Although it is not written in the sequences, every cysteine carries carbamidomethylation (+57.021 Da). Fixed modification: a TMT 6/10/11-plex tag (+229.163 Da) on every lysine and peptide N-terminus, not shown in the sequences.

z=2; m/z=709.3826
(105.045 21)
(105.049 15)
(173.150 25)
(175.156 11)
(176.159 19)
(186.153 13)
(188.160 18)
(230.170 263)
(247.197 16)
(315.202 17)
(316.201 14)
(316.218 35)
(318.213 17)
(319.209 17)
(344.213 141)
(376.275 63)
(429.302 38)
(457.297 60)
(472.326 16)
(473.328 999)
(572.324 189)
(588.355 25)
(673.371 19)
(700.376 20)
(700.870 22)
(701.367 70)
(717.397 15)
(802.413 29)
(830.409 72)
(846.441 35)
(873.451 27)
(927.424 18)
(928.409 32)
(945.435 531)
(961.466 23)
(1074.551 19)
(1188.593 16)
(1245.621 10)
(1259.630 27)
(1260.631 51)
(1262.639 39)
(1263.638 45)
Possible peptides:
1. NLDEEDPK (99%)
PTMs: only the fixed ones | Chemical formula: C55[13C]8H102N12[15N]2O22 | Calculated monoisotopic mass: 1416.7502 Da | Backbone bonds with an ion: 7 of 7 | Neutral mass: 1416.751 Da
Peak identities:
ion	m/z
y2	473.33
b6	945.44
whole tag	230.17
b3	572.32
b1	344.21
b5	830.41
b4	701.37
y1	376.28
b2	457.30
a2	429.30
y5	846.44
a1	316.22
b6-NH3	928.41
a5	802.41
y3	588.36
y6	961.47
precursor-NH3++	700.87
precursor-H2O++	700.38
y7	1074.55
a4	673.37
b6-H2O	927.42
y4	717.40

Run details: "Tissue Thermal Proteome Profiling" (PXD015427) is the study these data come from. organism=Rattus norvegicus. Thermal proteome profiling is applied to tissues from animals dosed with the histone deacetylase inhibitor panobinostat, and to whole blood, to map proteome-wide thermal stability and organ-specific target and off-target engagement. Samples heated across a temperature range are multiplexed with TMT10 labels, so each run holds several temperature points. Protease used: trypsin. The instrument was Q Exactive, and the fragmentation method was HCD.